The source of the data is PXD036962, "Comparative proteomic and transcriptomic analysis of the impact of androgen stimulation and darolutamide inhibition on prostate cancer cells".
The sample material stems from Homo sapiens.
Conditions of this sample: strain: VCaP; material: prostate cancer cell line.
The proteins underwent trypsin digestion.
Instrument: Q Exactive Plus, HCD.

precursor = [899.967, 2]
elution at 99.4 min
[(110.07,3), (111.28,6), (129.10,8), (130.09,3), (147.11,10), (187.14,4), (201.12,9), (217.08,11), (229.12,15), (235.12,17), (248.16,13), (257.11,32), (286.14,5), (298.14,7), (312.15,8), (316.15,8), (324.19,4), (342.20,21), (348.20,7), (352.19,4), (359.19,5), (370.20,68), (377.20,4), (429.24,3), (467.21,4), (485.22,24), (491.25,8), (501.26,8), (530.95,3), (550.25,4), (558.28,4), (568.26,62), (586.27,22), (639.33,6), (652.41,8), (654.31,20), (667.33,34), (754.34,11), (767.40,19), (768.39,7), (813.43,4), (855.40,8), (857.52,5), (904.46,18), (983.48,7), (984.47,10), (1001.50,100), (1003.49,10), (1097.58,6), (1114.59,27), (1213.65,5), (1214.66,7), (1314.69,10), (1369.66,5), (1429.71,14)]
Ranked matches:
  [+27.9949]-DLLDTVLPHLYNETK (0.90)
Monoisotopic mass: 1797.9149 Da
Explained intensity: 84%
Bonds covered: 13 of 14
From protein: Cullin-associated NEDD8-dissociated protein 1 (CAND1, Q86VP6)
Residues: 1043-1057
Measured neutral mass: 1797.919 Da
Peak identities:
1001.50: y8
370.20: b3
568.26: b5-H2O
667.33: b6-H2O
257.11: b2
1114.59: y9
485.22: b4
586.27: b5
342.20: a3
654.31: y5
767.40: y6
904.46: y7
235.12: int PH
229.12: a2
248.16: y2
217.08: int DT
147.11: y1
1314.69: y11
984.47: y8-NH3
201.12: int TV
316.15: int DTV
491.25: y4
129.10: y1-H2O
501.26: y8²⁺
1214.66: y10 13C
298.14: int DTV-H2O
983.48: y8-H2O
348.20: int LPH
1213.65: y10
359.19: y3-H2O
558.28: a5
467.21: b4-H2O
352.19: b3-H2O
377.20: y3
130.09: y1-NH3
429.24: int LDTV
110.07: immonium H